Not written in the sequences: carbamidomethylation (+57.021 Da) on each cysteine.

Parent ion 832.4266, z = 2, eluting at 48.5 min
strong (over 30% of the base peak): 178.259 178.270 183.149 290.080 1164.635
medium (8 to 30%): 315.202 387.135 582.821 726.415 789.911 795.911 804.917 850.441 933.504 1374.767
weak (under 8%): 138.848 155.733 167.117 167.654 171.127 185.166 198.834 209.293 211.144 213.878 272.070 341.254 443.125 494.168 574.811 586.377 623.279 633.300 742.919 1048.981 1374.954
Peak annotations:
315.202	y3
726.415	y7
1164.635	y11
582.821	y11++
1374.767	y13
290.080	b2
387.135	b3
272.070	b2-H2O
183.149	PI-CO internal
211.144	PI internal
Peptide: ECPIPNVQNSPIPAK (probable)
Mods: only the fixed ones
Calculated monoisotopic mass: 1662.8399 Da
Intensity explained: 50%
Protein: AP2-associated protein kinase 1 (AAK1, A0A096NY24)
Residues: 318-332
Observed mass: 1662.839 Da
Order taken from the database: E1-C2, P5-Q8, N9-I12, P13-K15

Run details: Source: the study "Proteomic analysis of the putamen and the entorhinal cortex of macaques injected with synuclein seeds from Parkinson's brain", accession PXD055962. Experimental condition: organism: Papio (baboon). Proteins were proteolysed with trypsin. These are HCD spectra acquired on Orbitrap Fusion Lumos.